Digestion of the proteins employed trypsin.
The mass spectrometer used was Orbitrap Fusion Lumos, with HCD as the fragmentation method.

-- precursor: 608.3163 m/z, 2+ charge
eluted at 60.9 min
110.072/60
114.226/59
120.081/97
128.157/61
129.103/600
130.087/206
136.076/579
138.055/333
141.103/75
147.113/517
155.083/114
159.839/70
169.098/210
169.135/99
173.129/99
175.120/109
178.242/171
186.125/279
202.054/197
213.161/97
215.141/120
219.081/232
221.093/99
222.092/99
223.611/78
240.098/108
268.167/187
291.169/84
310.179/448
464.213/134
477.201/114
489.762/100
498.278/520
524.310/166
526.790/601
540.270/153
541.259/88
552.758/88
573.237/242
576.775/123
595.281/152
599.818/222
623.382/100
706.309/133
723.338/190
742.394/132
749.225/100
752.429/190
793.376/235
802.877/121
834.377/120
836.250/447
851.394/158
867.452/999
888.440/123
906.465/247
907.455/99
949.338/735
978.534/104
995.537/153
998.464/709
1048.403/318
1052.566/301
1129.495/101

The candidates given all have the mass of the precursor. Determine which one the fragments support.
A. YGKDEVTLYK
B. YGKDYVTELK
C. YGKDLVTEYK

Selected: A, YGKDEVTLYK.

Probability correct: 99%
Marked peaks:
  129.103 y1-H2O
  130.087 y1-NH3
  136.076 imm Y
  147.113 y1
  186.125 GK internal
  215.141 TL internal
  221.093 b2
  310.179 y2
  464.213 b4
  489.762 y8-NH3^2+
  498.278 y8^2+
  524.310 y4
  526.790 y9^2+
  623.382 y5
  752.429 y6
  793.376 b7
  867.452 y7
  888.440 b8-H2O
  906.465 b8
  978.534 y8-NH3
  995.537 y8
  1052.566 y9